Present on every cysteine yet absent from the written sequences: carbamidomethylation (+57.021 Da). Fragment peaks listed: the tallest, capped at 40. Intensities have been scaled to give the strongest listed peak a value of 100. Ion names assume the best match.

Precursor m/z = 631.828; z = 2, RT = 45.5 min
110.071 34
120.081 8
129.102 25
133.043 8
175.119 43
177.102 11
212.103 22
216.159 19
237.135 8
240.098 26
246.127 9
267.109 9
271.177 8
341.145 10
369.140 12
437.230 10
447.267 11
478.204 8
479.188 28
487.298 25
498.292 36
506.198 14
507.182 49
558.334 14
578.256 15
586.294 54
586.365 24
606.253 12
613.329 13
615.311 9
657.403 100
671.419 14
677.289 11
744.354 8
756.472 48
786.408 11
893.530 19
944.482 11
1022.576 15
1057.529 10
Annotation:
imm(H): 110.071
y1: 175.119
internal HV: 237.135
internal EH: 267.109
y2-NH3: 271.177
y8++: 447.267
a4: 479.188
y4: 487.298
b4: 507.182
a5: 578.256
y5: 586.365
b5: 606.253
y6: 657.403
b6: 677.289
y7: 756.472
y8: 893.530
y9: 1022.576
ID: (-17.03)-QEEHVAVAQLR
Match probability: 99%
Modifications: cyclisation to pyroglutamate on the N-terminus
Formula: C54H87N17O18
Monoisotopic mass: 1261.6415 Da
Bonds covered: 7 of 10
Protein: Plectin (PLEC, Q15149)
Taxon: Homo sapiens

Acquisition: Taxonomy: Homo sapiens. Recorded for this sample: clinical group: histologically normal; time: adult; material: ovary; extract: SDS-PAGE gel protein fractionation; method: gel fractionation, LTQ Orbitrap Elite; fraction: 03. Peptides were fragmented with HCD.